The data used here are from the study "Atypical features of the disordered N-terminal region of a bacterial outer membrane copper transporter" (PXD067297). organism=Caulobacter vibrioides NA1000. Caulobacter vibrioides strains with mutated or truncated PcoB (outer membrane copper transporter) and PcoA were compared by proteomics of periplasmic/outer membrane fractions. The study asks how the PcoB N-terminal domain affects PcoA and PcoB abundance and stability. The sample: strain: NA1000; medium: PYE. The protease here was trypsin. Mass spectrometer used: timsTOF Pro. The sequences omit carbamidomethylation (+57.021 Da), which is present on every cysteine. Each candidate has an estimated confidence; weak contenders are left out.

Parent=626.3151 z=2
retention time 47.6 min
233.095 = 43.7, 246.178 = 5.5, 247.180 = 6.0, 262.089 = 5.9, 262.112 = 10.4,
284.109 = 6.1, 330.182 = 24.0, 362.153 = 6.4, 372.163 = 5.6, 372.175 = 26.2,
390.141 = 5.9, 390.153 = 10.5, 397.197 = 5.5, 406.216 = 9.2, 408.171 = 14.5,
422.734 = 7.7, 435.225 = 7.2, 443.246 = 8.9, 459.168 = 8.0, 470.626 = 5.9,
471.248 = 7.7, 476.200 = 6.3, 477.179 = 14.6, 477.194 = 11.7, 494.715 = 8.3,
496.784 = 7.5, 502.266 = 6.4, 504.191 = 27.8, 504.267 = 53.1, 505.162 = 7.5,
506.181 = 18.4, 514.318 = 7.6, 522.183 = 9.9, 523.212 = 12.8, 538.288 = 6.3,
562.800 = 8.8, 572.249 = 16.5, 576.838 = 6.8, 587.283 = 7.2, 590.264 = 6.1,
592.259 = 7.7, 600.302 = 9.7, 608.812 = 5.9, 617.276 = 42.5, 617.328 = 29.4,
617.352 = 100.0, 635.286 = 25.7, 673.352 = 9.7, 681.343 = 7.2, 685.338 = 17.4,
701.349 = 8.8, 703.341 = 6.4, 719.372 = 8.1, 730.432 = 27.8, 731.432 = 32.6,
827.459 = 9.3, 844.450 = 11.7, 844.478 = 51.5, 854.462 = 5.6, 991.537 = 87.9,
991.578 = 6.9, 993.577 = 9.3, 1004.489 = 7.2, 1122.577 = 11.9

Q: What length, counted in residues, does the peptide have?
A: Length: 10 residues.

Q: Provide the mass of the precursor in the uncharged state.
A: Neutral mass: 1250.616 Da; formula: (m/z − 1.00728) × 2.

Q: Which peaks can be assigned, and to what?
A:
* 233.095 = a2
* 246.178 = y2
* 372.175 = int. LEE
* 390.153 = b3-H2O
* 471.248 = int. LEEV
* 504.191 = b4-H2O
* 504.267 = y4
* 617.276 = b5-H2O
* 617.352 = y5
* 635.286 = b5
* 730.432 = y6
* 827.459 = y7-NH3
* 844.478 = y7
* 991.537 = y8
* 1122.577 = y9

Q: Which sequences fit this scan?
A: EMFNILEEVK (99%)

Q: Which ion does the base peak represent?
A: You are looking at y5 at m/z 617.352, which corresponds to the last 5 residues (LEEVK), charge 1+.

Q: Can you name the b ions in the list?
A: b5.